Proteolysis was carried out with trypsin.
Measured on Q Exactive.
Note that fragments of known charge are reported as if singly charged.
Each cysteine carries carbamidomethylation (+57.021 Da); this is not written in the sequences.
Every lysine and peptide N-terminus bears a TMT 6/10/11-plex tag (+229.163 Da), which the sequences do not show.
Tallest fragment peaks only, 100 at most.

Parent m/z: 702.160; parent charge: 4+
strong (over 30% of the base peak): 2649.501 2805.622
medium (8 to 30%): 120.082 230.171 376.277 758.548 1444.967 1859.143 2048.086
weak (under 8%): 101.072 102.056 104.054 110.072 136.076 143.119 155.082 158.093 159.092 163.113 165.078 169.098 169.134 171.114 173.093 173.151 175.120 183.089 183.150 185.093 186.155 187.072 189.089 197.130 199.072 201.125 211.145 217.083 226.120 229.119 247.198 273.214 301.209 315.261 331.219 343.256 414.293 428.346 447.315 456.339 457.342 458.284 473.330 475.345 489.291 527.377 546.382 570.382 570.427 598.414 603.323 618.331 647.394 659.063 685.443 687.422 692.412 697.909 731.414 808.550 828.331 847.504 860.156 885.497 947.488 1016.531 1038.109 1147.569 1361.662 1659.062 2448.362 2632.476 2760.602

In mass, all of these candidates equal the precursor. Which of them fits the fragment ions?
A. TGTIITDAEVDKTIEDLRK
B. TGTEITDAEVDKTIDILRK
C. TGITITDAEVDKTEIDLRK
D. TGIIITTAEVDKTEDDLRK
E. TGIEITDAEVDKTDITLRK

B

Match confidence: firm, 99%
Assignments: precursor 2805.62, intact tag 230.17, y4 758.55, y12 1859.14, y1 376.28, y8 1444.97, b15 2048.09, b4 618.33, imm. E 102.06, b7 947.49, y10 1659.06, precursor-NH3++++ 697.91, b5 731.41, y14++ 1038.11, b9 1147.57, b1 331.22, b11 1361.66, y14+++ 692.41, DKTI internal 687.42, b3 489.29